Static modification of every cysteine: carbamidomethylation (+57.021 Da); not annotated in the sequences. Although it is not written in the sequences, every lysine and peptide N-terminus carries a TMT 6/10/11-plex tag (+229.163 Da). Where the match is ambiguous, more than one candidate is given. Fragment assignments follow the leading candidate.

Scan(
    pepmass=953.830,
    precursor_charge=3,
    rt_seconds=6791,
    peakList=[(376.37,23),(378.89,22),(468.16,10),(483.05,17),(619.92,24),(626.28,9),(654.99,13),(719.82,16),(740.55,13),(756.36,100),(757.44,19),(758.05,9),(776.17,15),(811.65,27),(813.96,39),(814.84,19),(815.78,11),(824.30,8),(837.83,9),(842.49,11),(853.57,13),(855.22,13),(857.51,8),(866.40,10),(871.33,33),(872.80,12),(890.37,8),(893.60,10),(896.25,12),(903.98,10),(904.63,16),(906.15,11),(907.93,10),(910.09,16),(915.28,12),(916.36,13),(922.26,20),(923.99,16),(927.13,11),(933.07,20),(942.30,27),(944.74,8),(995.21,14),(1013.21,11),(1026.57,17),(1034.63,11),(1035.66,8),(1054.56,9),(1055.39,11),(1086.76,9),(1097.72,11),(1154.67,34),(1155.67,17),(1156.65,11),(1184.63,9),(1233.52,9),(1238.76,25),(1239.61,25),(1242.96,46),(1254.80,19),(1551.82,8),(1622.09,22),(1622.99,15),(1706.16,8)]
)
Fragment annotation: 756.36 [y_7+], 378.89 [y_7++], 871.33 [y_8+], 942.30 [y_9+], 619.92 [y_13++], 853.57 [y_18++], 626.28 [b_4+], 1026.57 [b_8+], 1154.67 [b_10+], 776.17 [b_14++], 811.65 [b_15++], 923.99 [b_18++], 995.21 [b_20++], 1238.76 [y_13+ or y_26++], 757.44 [y_7+ 13C], 1155.67 [b_10+ 13C]
Leading candidate: GPIELESAGAPLADAPGAAADPPTTANR
Assignment confidence: 90%
PTMs: only the fixed ones; Chemical formula: C120[13C]4H200N33[15N]O43; Matched intensity: 38%; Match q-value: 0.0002; Species: Paratrimastix pyriformis; Measured neutral mass: 2858.468 Da; Order not fixed by the main ion series: G1-E4, L5-A8, G9-A10, P11-D14, P16-A18, P22-R28

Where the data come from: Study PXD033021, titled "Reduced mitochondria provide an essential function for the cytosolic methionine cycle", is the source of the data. This one is from Paratrimastix pyriformis. Differential centrifugation fractions (9 pellets plus cytosol); SP3 trypsin digestion; TMT10plex labelling; pooled and high-pH reversed-phase fractionated into 8 fractions; nanoLC on 50 cm EASY-Spray column, Orbitrap Fusion SPS-MS3. The sample: material: cells; tmt channels: differential centrifugation subcellular fractions (LOPIT). Peptides were generated by digestion with trypsin. Instrument and fragmentation method: Orbitrap Fusion, CID. Expect fragment mass errors of up to 0.5 m/z.